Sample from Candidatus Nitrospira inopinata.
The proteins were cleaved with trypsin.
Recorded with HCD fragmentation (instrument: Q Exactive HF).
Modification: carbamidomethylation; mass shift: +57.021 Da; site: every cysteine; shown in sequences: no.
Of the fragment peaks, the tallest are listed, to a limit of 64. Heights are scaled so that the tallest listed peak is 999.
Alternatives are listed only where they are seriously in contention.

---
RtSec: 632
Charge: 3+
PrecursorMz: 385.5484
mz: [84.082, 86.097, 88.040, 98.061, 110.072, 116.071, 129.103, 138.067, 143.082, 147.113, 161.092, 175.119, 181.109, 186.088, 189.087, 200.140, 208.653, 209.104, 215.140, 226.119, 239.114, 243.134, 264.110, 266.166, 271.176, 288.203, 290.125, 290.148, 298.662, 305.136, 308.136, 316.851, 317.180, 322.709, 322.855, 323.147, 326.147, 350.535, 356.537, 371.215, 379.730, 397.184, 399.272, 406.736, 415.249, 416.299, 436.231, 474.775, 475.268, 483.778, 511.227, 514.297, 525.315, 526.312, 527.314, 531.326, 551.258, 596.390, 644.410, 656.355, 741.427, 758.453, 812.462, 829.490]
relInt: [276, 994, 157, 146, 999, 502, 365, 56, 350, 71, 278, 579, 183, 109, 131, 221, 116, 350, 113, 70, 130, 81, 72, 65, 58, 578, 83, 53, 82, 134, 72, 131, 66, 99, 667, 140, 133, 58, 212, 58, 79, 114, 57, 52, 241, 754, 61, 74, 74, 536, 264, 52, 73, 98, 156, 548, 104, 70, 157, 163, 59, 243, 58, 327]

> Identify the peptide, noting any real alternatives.
STHANLDKIR (almost certain)

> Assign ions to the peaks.
imm K-NH3 84.082 | imm L/I 86.097 | imm D 88.040 | imm H 110.072 | a2 161.092 | y1 175.119 | HA-CO internal 181.109 | AN internal 186.088 | b2 189.087 | y3-NH3^2 200.140 | y3^2 208.653 | HA internal 209.104 | TH internal 239.114 | y4^2 266.166 | y2-NH3 271.176 | y2 288.203 | b3-H2O 308.136 | y5^2 322.709 | y8^3 322.855 | HAN internal 323.147 | b3 326.147 | y9^3 356.537 | y6-NH3^2 371.215 | y6^2 379.730 | b4 397.184 | y3-NH3 399.272 | y7-NH3^2 406.736 | y7^2 415.249 | y3 416.299 | HANL internal 436.231 | y8-H2O^2 474.775 | y8-NH3^2 475.268 | y8^2 483.778 | b5 511.227 | y4-NH3 514.297 | y4 531.326 | y5 644.410 | y6-NH3 741.427 | y6 758.453 | y7-NH3 812.462 | y7 829.490